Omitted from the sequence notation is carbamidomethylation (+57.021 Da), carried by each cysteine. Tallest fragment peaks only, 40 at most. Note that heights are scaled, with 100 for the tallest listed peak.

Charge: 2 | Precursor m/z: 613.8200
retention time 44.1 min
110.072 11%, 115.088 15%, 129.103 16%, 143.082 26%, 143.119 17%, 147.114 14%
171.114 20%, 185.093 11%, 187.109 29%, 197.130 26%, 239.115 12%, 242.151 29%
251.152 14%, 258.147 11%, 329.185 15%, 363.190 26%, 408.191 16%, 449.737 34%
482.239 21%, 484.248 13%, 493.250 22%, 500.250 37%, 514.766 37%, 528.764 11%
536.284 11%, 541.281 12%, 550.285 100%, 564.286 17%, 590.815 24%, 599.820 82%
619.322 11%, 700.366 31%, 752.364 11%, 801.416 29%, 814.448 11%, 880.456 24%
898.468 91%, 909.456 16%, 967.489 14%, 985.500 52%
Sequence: AAVSPTSIHTDK, fairly confident
Mods: none
Intensity explained: 63%
Organism: Homo sapiens
Neutral mass: 1225.625 Da
Marked peaks: {"147.114": "y1", "363.190": "y3", "500.250": "y4", "700.366": "y6", "801.416": "y7", "898.468": "y8", "449.737": "y8^2", "985.500": "y9", "493.250": "y9^2", "143.082": "b2", "242.151": "b3", "329.185": "b4", "129.103": "y1-H2O", "482.239": "y4-H2O", "880.456": "y8-H2O", "967.489": "y9-H2O", "484.248": "y9-H2O^2", "115.088": "a2", "143.119": "internal-AV-CO", "171.114": "internal-AV", "185.093": "internal-SP", "187.109": "internal-VS", "239.115": "internal-HT", "251.152": "internal-IH", "258.147": "internal-AVS", "536.284": "internal-PTSIH", "110.072": "immonium H"}

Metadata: The sample was prepared from Homo sapiens. Frag. method: HCD.